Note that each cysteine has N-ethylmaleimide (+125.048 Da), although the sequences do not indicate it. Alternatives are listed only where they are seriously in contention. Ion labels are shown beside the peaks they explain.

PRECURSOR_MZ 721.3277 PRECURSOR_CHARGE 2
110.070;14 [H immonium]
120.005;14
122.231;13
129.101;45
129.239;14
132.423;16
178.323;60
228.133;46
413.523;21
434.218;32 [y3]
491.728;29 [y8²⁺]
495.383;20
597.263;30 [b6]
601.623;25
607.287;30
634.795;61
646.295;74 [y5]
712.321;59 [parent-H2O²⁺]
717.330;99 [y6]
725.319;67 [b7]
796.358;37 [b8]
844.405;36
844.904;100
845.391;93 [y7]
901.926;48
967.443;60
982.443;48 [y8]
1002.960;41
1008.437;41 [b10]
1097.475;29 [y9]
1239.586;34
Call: SGSIDHQAPDMQR (99%)
Modified residues: none
Elemental formula: C57H92N20O22S
Theoretical neutral mass: 1440.6416 Da
Error: -0.5 ppm
Intensity explained: 49%
Bonds covered: 6 of 12
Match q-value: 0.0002

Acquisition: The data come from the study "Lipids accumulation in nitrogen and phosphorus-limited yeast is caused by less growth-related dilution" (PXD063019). Organisms in this study: Yarrowia lipolytica and Rhodotorula toruloides. Conditions of this sample: strain: IFO0880; material: cells; method: label-free data-dependent acquisition, Orbitrap Fusion Lumos. Proteins were proteolysed with trypsin. Spectra were acquired by HCD fragmentation.